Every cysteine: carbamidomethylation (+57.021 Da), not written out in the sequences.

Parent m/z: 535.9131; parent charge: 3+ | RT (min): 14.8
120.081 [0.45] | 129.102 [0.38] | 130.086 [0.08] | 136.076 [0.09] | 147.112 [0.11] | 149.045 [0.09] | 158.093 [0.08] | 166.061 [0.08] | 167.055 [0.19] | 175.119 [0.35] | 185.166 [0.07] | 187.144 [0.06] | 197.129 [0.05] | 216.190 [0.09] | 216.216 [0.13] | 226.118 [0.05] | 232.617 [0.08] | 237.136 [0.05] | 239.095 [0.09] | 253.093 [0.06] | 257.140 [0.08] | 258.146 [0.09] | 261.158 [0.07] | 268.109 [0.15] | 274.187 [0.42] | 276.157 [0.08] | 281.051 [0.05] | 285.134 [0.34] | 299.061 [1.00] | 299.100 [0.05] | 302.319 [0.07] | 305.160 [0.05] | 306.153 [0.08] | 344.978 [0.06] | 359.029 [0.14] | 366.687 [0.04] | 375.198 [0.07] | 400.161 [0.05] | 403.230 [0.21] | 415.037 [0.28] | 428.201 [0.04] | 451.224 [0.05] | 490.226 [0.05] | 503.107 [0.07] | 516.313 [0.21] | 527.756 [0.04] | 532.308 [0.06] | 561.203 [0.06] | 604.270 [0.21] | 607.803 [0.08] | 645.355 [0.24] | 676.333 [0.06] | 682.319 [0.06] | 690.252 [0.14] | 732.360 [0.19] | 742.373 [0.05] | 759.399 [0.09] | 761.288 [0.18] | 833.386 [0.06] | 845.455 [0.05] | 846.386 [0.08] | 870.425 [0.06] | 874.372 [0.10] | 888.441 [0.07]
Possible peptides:
1) RDECEAIKNDAER: 0.99
Modifications: only the fixed ones; Formula: C62H104N22O26S; Monoisotopic mass: 1604.7213 Da; Bonds covered: 8 of 12; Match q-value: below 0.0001; Protein: Dynein heavy chain (QR46_1220, A0A132NXL8); Species: Giardia duodenalis; Order not shown by the fragments: R1-C4, A11-E12
Peak annotations: {"158.093": "y1-NH3", "175.119": "y1", "366.687": "y6++", "375.198": "y3", "490.226": "y4", "561.203": "b4", "604.270": "y5", "690.252": "b5", "732.360": "y6", "761.288": "b6", "845.455": "y7", "874.372": "b7"}

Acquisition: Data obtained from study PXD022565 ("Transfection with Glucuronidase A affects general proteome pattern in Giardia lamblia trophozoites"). Material from Giardia duodenalis assemblage B was analysed. Conditions of this sample: strain: WBC6; material: trophozoites; genotype: wild type (untransfected); medium: modified TYI-S-33. Cleaved with trypsin. Which instrument and fragmentation? Q Exactive HF and HCD.